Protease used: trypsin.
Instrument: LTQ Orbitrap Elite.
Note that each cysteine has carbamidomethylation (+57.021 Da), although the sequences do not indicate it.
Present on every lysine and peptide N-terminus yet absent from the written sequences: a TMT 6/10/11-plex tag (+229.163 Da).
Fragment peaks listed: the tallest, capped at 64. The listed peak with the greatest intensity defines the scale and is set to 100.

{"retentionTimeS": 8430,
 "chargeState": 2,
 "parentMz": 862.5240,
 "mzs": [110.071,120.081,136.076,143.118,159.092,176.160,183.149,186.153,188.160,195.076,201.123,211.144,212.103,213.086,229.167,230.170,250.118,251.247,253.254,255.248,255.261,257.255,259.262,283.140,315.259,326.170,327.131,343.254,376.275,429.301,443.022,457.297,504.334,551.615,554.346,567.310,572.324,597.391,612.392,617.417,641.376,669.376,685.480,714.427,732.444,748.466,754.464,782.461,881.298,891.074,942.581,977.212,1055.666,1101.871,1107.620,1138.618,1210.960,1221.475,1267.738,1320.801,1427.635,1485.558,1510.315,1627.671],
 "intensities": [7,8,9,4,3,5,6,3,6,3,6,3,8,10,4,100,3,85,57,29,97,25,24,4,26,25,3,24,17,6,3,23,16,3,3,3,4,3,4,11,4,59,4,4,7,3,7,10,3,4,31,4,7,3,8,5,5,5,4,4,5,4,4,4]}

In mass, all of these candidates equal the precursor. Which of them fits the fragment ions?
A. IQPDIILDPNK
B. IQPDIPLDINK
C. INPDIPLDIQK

Candidate C: INPDIPLDIQK. Ion matches (b and y): 2 for A, 2 for B and 13 for C.

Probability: 0.99
Assigned peaks:
230.17 whole tag
315.26 a1
326.17 int PDI
327.13 int NPD
343.25 b1
376.28 y1
429.30 a2
457.30 b2
504.33 y2
554.35 b3
567.31 int PLDIQ
617.42 y3
669.38 b4
714.43 y4-H2O
732.44 y4
754.46 a5
782.46 b5
942.58 y6
1055.67 y7
1107.62 b8
1267.74 y9